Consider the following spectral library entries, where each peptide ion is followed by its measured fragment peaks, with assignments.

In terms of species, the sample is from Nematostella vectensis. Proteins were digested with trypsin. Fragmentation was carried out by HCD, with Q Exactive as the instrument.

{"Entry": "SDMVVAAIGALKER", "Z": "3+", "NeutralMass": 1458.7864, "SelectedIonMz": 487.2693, "MZ": [102.055, 104.053, 110.072, 119.049, 120.081, 129.102, 132.102, 136.076, 143.118, 147.113, 157.061, 157.133, 159.092, 171.113, 171.149, 175.072, 175.119, 197.128, 201.123, 203.066, 203.121, 215.139, 219.150, 226.155, 229.118, 229.154, 231.116, 234.145, 242.150, 243.134, 245.077, 245.186, 247.144, 249.160, 273.135, 277.155, 333.191, 334.107, 337.203, 361.186, 362.190, 393.745, 400.257, 429.263, 447.235, 448.238, 464.782, 492.228, 514.316, 547.307, 599.820, 607.256, 608.824, 628.367, 673.398, 693.370, 694.375, 695.377, 720.340, 741.449, 786.483, 808.462, 857.518, 928.557], "y": [67, 225, 45, 43, 244, 207, 67, 1000, 65, 73, 100, 58, 48, 92, 53, 77, 47, 269, 56, 111, 99, 108, 47, 56, 46, 48, 58, 88, 117, 249, 65, 142, 43, 651, 44, 87, 98, 81, 58, 91, 97, 67, 46, 78, 73, 103, 137, 45, 126, 65, 86, 194, 64, 167, 245, 77, 265, 459, 119, 84, 77, 63, 80, 83], "assignment": ["E immonium", "M immonium", "", "", "", "", "", "", "", "", "", "", "", "", "", "a2+", "y1+", "", "", "b2+", "", "", "", "", "", "", "", "", "", "", "", "", "", "", "", "", "", "b3+", "y6++", "", "", "y7++", "", "y8++", "", "", "y9++", "", "y10++", "", "", "", "", "", "y6+", "", "", "", "", "", "y7+", "", "y8+", "y9+"]}
Reliability: 0.99

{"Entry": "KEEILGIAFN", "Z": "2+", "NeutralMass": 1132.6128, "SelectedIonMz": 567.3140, "MZ": [84.045, 84.081, 86.097, 87.056, 88.040, 97.934, 101.072, 102.055, 104.053, 110.072, 116.035, 120.081, 129.102, 130.065, 130.086, 133.061, 136.076, 143.118, 147.076, 147.113, 159.092, 169.134, 171.113, 175.119, 183.149, 185.165, 187.144, 191.118, 197.128, 197.165, 207.113, 213.087, 217.098, 219.113, 226.155, 235.108, 240.134, 242.150, 244.165, 258.144, 263.103, 280.129, 284.196, 307.143, 312.156, 334.139, 351.166, 355.234, 387.189, 389.219, 457.751, 500.275, 571.316, 585.362, 613.359, 670.376, 682.851, 741.414, 755.464, 783.460, 817.442, 826.510, 854.498, 1001.563], "y": [71, 203, 498, 124, 27, 24, 41, 41, 29, 82, 23, 1000, 137, 19, 30, 841, 108, 34, 21, 48, 37, 45, 32, 20, 20, 44, 26, 161, 38, 27, 28, 18, 30, 151, 20, 22, 30, 55, 99, 34, 125, 256, 19, 25, 22, 23, 64, 21, 21, 26, 75, 43, 24, 24, 43, 88, 23, 41, 41, 140, 31, 19, 130, 27], "assignment": ["E-H2O immonium", "K-NH3 immonium", "L/I immonium", "N immonium", "", "", "", "E immonium", "", "", "y1-NH3+", "F immonium", "", "", "", "y1+", "", "internal LG-CO", "", "", "", "", "internal LG", "", "", "", "", "internal AF-CO", "", "", "", "", "", "internal AF", "", "", "b2-H2O+", "internal GIA", "", "b2+", "y2-NH3+", "y2+", "internal ILG", "", "", "y3-NH3+", "y3+", "internal LGIA", "b3+", "internal GIAF", "", "b4+", "", "a5+", "b5+", "b6+", "", "", "a7+", "b7+", "", "", "b8+", "b9+"]}
Reliability: 0.99

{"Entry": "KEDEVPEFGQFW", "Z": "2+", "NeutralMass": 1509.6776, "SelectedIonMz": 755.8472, "MZ": [104.053, 110.071, 120.081, 129.103, 130.065, 130.087, 132.081, 133.043, 136.076, 141.102, 147.076, 147.113, 159.092, 175.119, 183.149, 186.088, 187.087, 188.071, 205.097, 211.144, 215.139, 221.128, 226.118, 227.103, 229.118, 240.134, 249.124, 251.150, 258.145, 260.197, 272.176, 280.165, 300.171, 302.112, 311.138, 333.155, 352.165, 360.123, 374.171, 415.196, 464.286, 471.190, 559.247, 561.301, 573.286, 578.329, 583.272, 601.283, 677.396, 703.344, 779.405, 794.438, 824.464, 827.377, 908.426, 910.402, 951.449, 974.439, 1039.548, 1096.583, 1099.520, 1159.523, 1211.604, 1259.548], "y": [84, 119, 1000, 243, 141, 65, 126, 86, 380, 700, 82, 153, 378, 75, 183, 82, 219, 390, 357, 91, 60, 195, 59, 98, 66, 72, 125, 64, 59, 67, 375, 60, 195, 87, 79, 107, 268, 98, 83, 68, 90, 74, 103, 84, 94, 171, 83, 312, 102, 94, 73, 95, 104, 72, 78, 122, 96, 85, 75, 193, 69, 119, 379, 56], "assignment": ["", "", "F immonium", "", "", "", "", "", "", "", "", "", "W immonium", "", "", "", "y1-H2O+", "", "y1+", "", "", "", "", "", "", "b2-H2O+", "", "", "b2+", "", "", "", "", "", "", "internal FGQ", "y2+", "", "internal PEF", "", "", "", "internal PEFGQ", "", "a5+", "", "b5-H2O+", "b5+", "", "", "", "", "", "b7+", "", "y7+", "", "b8+", "", "", "", "b10+", "", ""]}
Reliability: 0.99